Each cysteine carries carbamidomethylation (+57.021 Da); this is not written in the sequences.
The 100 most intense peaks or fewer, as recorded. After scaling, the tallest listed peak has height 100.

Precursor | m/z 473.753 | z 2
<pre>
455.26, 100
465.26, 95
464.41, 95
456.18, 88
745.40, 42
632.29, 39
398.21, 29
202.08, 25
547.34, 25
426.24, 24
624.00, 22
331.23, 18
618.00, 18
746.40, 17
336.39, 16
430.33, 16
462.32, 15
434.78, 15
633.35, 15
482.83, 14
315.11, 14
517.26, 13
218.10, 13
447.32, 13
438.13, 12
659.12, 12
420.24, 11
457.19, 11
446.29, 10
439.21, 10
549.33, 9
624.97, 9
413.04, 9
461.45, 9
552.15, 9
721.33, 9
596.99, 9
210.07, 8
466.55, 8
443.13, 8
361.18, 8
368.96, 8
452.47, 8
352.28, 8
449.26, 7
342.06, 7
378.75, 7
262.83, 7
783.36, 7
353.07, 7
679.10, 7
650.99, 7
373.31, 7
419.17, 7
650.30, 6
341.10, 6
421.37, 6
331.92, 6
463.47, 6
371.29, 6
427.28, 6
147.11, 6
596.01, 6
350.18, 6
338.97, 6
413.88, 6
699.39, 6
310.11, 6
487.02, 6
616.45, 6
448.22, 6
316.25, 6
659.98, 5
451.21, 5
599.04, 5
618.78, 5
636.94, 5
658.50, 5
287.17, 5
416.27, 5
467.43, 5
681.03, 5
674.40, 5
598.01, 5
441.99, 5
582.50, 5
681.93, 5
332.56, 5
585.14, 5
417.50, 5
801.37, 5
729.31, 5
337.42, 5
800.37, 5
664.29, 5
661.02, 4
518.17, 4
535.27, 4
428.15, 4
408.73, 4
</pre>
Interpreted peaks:
464.41 parent-H2O++
745.40 y6
632.29 y5
202.08 b2
331.23 y3
746.40 y6 isotope
633.35 y5 isotope
315.11 b3
517.26 y4
218.10 y2
783.36 b7-NH3
147.11 y1
287.17 a3
729.31 b6
800.37 b7
518.17 y4 isotope
Peptide call: SNLDWLAK (almost certain, 99%)
Modifications: none
Cleavages seen: 6 of 7
Source protein: 26S proteasome non-ATPase regulatory subunit 1 homolog (CHLRE_17g727950v5, A0A2K3CQS9)
Species: Chlamydomonas reinhardtii

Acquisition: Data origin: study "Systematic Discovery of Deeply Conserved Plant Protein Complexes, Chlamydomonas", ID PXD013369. The biological source of the sample is Chlamydomonas reinhardtii. Experimental condition: run type: fraction series; strain: UTEX 2337 (cell wall-less); material: whole cells; extract: nuclear extract (CelLytic PN kit); method: size exclusion fractionation (BioSep-SEC-s4000), Orbitrap Fusion; fraction: 14. Digestion: trypsin. Fragment m/z values are accurate only to about 0.5.